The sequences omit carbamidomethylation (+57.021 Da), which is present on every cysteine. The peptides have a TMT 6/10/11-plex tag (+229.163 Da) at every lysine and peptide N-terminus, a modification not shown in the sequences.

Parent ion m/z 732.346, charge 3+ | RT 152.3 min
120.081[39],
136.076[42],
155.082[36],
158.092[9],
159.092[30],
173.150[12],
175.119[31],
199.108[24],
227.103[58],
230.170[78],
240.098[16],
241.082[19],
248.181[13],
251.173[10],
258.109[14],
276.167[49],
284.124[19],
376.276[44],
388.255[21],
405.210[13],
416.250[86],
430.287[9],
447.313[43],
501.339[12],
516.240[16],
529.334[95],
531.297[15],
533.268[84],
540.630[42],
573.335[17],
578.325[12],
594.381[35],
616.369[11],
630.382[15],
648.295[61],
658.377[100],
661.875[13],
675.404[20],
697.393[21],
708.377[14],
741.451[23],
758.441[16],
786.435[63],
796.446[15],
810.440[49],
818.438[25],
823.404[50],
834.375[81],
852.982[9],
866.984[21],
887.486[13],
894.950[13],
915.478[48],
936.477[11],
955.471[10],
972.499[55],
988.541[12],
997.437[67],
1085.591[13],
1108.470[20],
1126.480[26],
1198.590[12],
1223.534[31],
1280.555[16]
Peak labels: {"175.119": "y1 +R", "276.167": "y2 +T", "405.210": "y3 +E", "533.268": "y4 +Q", "648.295": "y5 +D", "834.375": "y6 +W", "997.437": "y7 +Y", "1126.480": "y8 +E", "1223.534": "y9 +P", "1280.555": "y10 +G", "416.250": "b1 +W", "529.334": "b2 +I", "658.377": "b3 +E", "786.435": "b4 +Q", "915.478": "b5 +E", "972.499": "b6 +G", "1198.590": "b8 +PE", "158.092": "y1-NH3", "516.240": "y4-NH3", "1108.470": "y8-H2O", "955.471": "b6-NH3", "388.255": "a1", "501.339": "a2", "630.382": "a3", "758.441": "a4", "887.486": "a5", "155.082": "int(GP)", "199.108": "int(PE-CO)", "227.103": "int(PE)", "240.098": "int(EQ-H2O)", "258.109": "int(EQ)", "284.124": "int(EGP)", "136.076": "Y immonium", "159.092": "W immonium", "230.170": "whole tag"}
Candidates:
- WIEQEGPEYWDQETR: 99%
Chemical formula: C96[13C]4H140N23[15N]O32
Calculated mass: 2194.0170 Da
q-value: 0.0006
Protein match: HLA class I histocompatibility antigen, A alpha chain (HLA-A, P04439)
Observed mass: 2194.016 Da
Termini: one end was not made by the enzyme
Order not fixed by the main ion series: none

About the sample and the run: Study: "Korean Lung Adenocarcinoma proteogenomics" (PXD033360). Sample origin: Homo sapiens. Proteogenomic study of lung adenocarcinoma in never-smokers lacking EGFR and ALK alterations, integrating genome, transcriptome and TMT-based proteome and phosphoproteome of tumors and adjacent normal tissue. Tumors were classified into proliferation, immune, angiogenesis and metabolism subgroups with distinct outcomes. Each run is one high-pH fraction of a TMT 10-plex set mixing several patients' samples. Digestion: trypsin. Instrument: Q Exactive (fragmentation by HCD).